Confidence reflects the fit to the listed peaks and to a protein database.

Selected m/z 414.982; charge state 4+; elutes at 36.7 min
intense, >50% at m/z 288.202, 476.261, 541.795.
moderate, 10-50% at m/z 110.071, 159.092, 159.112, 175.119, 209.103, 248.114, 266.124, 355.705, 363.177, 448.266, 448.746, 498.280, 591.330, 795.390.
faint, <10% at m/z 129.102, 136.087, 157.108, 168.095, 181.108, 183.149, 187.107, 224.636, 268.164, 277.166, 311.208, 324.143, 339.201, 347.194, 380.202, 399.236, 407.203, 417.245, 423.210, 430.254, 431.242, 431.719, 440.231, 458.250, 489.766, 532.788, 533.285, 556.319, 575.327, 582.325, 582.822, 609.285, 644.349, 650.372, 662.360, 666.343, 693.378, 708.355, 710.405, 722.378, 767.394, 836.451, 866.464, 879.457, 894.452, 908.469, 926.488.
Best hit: HAGPIVSVWHRELR
Reliability: 99%
PTMs: none
Formula: C75H117N25O18
Calculated mass: 1655.9008 Da
Intensity explained: 87%
Bond coverage: 11 of 13
Species: Homo sapiens
Observed mass: 1655.899 Da
Order taken from the database: H1-A2, H10-R11
Labelled peaks: 110.071 -> immonium H | 157.108 -> y1-H2O | 159.092 -> immonium W | 159.112 -> internal VS-CO | 175.119 -> y1 | 181.108 -> a2 | 187.107 -> internal VS | 209.103 -> b2 | 248.114 -> b3-H2O | 266.124 -> b3 | 268.164 -> internal GPI | 288.202 -> y2 | 324.143 -> internal WH | 339.201 -> internal AGPI | 347.194 -> y5-NH3++ | 355.705 -> y5++ | 363.177 -> b4 | 399.236 -> y3-H2O | 417.245 -> y3 | 423.210 -> internal VWH | 440.231 -> y6-NH3++ | 448.266 -> a5 | 448.746 -> y6++ | 458.250 -> b5-H2O | 476.261 -> b5 | 489.766 -> y7-NH3++ | 498.280 -> y7++ | 532.788 -> y8-H2O++ | 533.285 -> y8-NH3++ | 541.795 -> y8++ | 556.319 -> y4-NH3 | 575.327 -> b6 | 582.325 -> y9-H2O++ | 582.822 -> y9-NH3++ | 591.330 -> y9++ | 609.285 -> internal WHRE | 644.349 -> b7-H2O | 662.360 -> b7 | 693.378 -> y5-NH3 | 710.405 -> y5 | 879.457 -> y6-NH3

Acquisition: The sample comes from Homo sapiens. enzyme=trypsin. The peptide ions were fragmented by HCD.